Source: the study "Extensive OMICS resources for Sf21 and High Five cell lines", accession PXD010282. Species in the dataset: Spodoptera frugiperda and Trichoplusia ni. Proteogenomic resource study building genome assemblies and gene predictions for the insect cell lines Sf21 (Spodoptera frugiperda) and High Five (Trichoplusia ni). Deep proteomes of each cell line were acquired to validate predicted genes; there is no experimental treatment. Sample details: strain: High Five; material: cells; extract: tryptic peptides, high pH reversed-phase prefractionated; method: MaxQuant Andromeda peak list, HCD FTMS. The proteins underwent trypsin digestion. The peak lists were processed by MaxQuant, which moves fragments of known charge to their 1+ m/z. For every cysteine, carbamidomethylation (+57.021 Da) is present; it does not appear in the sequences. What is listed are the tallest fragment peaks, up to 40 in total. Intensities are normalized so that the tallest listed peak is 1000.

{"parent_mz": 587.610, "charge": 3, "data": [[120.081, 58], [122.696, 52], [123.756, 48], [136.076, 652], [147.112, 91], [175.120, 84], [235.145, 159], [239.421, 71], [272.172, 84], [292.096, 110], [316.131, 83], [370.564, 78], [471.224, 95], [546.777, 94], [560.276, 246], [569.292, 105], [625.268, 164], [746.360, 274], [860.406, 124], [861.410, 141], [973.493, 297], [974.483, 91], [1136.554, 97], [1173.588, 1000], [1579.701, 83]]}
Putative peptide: VYSGM(ox)AYLNDQNIEK
Confidence in the match: 90%
Modified residues: oxidation on M5
Elemental formula: C76H117N19O27S
Backbone bonds with an ion: 6 of 14
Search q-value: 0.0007
Species: Trichoplusia ni
Precursor neutral mass: 1759.808 Da
Residues whose order the peaks leave open: V1-S3, G4-A6, D10-E14
Interpreted peaks: 136.076 immonium Y, 147.112 y1, 235.145 a2, 292.096 int(SGM(ox)), 471.224 y12^3, 625.268 b6, 746.360 y6, 860.406 y7, 973.493 y8, 1136.554 y9